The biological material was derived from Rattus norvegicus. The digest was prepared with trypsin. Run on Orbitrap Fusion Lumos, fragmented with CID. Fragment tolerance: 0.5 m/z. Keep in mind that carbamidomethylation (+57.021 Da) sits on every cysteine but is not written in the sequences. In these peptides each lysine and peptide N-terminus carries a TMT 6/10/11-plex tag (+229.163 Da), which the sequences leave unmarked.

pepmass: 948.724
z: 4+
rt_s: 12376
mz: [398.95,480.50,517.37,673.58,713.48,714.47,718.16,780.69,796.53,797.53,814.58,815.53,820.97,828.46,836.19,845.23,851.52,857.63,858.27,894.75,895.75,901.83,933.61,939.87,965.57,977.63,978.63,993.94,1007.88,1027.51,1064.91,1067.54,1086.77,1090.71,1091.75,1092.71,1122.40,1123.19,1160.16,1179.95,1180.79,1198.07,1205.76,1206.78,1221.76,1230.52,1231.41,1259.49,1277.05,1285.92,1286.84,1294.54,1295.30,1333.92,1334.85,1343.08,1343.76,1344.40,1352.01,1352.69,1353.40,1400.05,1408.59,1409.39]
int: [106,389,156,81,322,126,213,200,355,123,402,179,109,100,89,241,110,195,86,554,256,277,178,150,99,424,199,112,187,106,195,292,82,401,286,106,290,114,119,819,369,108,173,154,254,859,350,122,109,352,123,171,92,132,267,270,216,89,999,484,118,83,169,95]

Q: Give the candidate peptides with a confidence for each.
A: LSSPVTYIDQTDDNIIVETLNHEHYECK
Estimated confidence: 0.99

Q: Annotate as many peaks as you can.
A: y4 (828.46) | y5 (965.57) | y8^2+ (673.58) | y12^2+ (894.75) | y14^2+ (1007.88) | y15^2+ (1064.91) | y16^2+ (1122.40) | y17^2+ (1179.95) | y18^2+ (1230.52) | y20^2+ (1352.01) | y20^3+ (901.83) | y23^3+ (1027.51) | b3 (517.37) | b5 (713.48) | b6 (814.58) | b7 (977.63) | b8 (1090.71) | b9 (1205.76) | b10 (1333.92) | b6-18 (796.53) | b5 isotope (714.47) | b6-18 isotope (797.53) | b6 isotope (815.53) | b7 isotope (978.63) | b8 isotope (1091.75) | b9 isotope (1206.78)